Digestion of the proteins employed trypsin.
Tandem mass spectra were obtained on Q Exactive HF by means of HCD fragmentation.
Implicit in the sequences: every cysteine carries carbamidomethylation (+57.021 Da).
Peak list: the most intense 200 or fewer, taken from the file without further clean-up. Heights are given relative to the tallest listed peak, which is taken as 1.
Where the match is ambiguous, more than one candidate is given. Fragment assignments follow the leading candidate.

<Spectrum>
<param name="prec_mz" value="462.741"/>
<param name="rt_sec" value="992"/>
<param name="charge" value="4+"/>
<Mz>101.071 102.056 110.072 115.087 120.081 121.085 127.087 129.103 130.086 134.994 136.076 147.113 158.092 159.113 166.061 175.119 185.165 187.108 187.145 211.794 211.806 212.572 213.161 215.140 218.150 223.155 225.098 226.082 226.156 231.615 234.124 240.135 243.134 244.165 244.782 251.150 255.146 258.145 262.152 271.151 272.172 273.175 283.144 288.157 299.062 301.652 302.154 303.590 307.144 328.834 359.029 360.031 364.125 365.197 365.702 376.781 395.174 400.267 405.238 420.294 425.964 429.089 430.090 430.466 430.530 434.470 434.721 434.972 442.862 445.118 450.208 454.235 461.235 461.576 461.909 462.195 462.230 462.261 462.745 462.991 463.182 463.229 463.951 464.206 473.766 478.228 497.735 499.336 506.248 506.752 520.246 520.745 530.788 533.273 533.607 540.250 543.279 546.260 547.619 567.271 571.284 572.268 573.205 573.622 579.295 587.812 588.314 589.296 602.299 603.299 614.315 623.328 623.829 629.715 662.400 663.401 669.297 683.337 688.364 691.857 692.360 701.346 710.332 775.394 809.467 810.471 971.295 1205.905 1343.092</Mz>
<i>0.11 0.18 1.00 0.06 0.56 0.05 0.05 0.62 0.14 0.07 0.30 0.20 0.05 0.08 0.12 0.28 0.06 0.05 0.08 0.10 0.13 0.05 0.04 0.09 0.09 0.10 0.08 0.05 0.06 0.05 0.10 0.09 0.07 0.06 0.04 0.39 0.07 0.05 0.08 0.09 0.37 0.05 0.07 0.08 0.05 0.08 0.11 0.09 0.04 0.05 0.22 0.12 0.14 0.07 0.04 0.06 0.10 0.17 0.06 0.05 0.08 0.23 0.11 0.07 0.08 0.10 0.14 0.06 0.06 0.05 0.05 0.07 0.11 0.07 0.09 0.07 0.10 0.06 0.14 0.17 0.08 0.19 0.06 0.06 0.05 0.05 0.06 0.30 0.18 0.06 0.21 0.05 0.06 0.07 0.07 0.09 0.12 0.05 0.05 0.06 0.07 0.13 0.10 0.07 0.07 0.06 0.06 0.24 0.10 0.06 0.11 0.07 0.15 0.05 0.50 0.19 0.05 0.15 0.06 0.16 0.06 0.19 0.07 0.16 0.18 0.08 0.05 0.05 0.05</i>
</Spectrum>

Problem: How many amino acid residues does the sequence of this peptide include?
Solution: 15 residues long.

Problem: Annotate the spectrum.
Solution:
y1 +R	175.119
y2 +P	272.172
y3 +K	400.267
y4 +V	499.336
y5 +Y	662.400
y6 +F	809.467
y6^2	405.238
y7^2 +H	473.766
y8^2 +N	530.788
y9^2 +N	587.812
y10^2 +A	623.328
y11^2 +H	691.857
y13^3 +SQ	533.273
y14^4 +H	434.470
b2 +LH	251.150
b5^2 +SQH	302.154
b9^2	520.246
y1-17	158.092
y2-17	255.146
y9-17^2	579.295
a2	223.155
p^4	462.745
int HS	225.098
int KP	226.156
Imm-Q	101.071
Imm-H	110.072
Imm-F	120.081
Imm-Y	136.076
Imm-F iso1	121.085
y2 iso1	273.175
y14^4 iso1	434.721
y14^4 iso2	434.972
p^4 iso1	462.991
b9^2 iso1	520.745
y13^3 iso1	533.607
y9^2 iso1	588.314
y5 iso1	663.401
y11^2 iso1	692.360
y6 iso1	810.471

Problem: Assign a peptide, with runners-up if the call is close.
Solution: LHSQHANNHFYVKPR (secure, 99%)